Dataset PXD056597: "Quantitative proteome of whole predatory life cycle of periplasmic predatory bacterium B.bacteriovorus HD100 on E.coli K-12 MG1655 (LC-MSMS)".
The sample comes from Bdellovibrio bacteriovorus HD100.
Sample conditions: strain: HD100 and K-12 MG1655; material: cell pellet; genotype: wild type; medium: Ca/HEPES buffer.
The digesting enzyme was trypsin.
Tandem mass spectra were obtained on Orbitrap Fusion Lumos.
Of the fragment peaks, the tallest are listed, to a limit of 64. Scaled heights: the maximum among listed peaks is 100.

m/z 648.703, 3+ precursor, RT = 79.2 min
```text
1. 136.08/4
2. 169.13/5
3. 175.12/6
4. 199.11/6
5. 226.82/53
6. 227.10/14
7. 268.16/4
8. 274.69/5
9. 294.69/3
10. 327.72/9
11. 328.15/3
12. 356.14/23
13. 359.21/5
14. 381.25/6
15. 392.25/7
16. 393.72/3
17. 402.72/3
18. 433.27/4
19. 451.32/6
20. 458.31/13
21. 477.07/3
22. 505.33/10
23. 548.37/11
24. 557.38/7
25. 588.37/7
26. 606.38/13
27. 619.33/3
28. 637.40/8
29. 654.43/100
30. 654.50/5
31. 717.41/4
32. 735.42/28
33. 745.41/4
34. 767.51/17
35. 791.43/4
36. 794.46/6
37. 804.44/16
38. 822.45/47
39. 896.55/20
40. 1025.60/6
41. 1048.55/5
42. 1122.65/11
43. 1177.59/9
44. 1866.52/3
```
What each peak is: 175.12 y1 +R, 458.31 y4 +ALV, 557.38 y5 +V, 654.43 y6 +P, 327.72 y6 2+, 767.51 y7 +I, 896.55 y8 +E, 1025.60 y9 +E, 1122.65 y10 +P, 392.25 b1 +(+304.21)-S, 505.33 b2 +L, 606.38 b3 +T, 735.42 b4 +E, 822.45 b5 +S, 1048.55 b7 +PE, 1177.59 b8 +E, 637.40 y6-NH3, 588.37 b3-H2O, 717.41 b4-H2O, 804.44 b5-H2O, 794.46 a5, 199.11 int(PE-CO), 227.10 int(PE), 268.16 int(PVA), 356.14 int(PEE), 381.25 int(IPVA)
Suggested sequence: (+304.21)-SLTESPEEIPVALVR (99%)
Modified residues: a TMTpro tag on the N-terminus
Theoretical neutral mass: 1943.0900 Da
Share of listed intensity explained: 76%
Bonds covered: 12 of 14
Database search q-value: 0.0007
Protein match: DUF4423 domain-containing protein (Bd3700, Q6MH58)
Residues: 216-230
Species: Bdellovibrio bacteriovorus
Order not fixed by the main ion series: A12-V14